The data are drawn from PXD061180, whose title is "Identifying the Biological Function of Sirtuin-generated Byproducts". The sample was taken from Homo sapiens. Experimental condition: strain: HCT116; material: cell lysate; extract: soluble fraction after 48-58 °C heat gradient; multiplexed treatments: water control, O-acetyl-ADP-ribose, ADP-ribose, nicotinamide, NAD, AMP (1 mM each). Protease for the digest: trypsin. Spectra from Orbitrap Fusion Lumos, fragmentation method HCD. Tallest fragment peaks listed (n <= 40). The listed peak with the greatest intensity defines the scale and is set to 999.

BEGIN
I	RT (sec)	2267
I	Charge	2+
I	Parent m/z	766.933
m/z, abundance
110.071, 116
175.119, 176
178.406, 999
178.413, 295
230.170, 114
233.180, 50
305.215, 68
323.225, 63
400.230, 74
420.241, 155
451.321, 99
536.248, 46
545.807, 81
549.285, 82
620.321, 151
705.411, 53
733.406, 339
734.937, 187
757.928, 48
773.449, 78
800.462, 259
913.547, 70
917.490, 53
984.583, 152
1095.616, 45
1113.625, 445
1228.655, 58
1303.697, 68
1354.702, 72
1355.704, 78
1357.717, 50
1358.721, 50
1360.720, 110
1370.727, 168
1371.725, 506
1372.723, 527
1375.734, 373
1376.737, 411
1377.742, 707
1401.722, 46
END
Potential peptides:
1. [+304.2071]-DEALPSLTQVR [0.99]
Mods: a TMTpro tag on the N-terminus
Elemental formula: C60[13C]7H114N16[15N]2O22
Monoisotopic mass: 1531.8531 Da
Explained intensity: 28%
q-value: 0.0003
Protein match: DNA excision repair protein ERCC-5 (ERCC5, P28715)
Residues: 128-138
Protein's organism: Homo sapiens
Observed mass: 1531.851 Da
Fragment matches: y1 at 175.119, tag ion at 305.215, b1 at 420.241, b2 at 549.285, b3 at 620.321, a4 at 705.411, b4 at 733.406, precursor-H2O^2+ at 757.928, y7 at 800.462, y8 at 913.547, b6 at 917.490, y9 at 984.583, y10-H2O at 1095.616, y10 at 1113.625